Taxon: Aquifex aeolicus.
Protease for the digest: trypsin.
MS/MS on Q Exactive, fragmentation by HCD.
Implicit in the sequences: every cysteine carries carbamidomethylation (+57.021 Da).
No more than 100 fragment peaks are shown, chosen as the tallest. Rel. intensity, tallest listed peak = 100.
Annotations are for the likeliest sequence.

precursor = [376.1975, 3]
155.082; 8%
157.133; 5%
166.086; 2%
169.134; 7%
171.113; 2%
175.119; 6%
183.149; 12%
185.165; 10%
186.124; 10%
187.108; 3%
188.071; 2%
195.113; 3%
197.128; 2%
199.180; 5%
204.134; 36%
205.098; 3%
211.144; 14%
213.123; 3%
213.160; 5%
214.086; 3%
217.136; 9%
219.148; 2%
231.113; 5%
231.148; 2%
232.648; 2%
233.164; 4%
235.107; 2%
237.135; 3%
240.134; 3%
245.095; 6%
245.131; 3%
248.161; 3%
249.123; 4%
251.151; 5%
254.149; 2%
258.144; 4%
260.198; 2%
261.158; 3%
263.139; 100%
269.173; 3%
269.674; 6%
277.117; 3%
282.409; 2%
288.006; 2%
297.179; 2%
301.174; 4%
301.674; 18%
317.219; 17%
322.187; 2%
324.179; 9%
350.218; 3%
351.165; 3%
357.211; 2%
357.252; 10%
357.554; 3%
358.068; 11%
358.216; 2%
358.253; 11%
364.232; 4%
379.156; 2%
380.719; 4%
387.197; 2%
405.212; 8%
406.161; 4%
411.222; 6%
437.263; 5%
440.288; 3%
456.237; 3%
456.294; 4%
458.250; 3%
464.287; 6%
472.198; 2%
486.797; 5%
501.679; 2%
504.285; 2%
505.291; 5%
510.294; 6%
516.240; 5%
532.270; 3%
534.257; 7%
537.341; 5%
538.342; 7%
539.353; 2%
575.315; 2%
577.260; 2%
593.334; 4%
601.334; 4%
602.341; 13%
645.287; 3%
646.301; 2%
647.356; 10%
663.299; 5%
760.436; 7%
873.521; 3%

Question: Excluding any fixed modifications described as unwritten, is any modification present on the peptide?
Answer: No modification to report.

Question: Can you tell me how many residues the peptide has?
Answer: Length: 9 residues.

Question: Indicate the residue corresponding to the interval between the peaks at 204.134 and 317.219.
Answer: The gap equals 113.085 and corresponds to leucine or isoleucine (L/I), which has a residue mass of 113.084.

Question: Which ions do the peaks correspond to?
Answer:
- 204.134: y2+
- 317.219: y3+
- 186.124: y2-H2O+
- 405.212: b3+
- 534.257: b4+
- 464.287: y4+
- 663.299: b5+
- 516.240: b4-H2O+
- 258.144: b2+
- 593.334: y5+
- 240.134: b2-H2O+
- 187.108: y2-NH3+
- 645.287: b5-H2O+
- 575.315: y5-H2O+
- 232.648: y4++

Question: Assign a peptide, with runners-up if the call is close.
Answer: KEFEEFIGK, probability 99%
Further peaks fit a co-eluting peptide: GPVLLHVYTK, charge 3, m/z 376.22; its peaks: b2+ 155.082, y2+ 248.161, b3+ 254.149, y3+ 411.222, y4+ 510.294, y5+ 647.356, y6+ 760.436, y7+ 873.521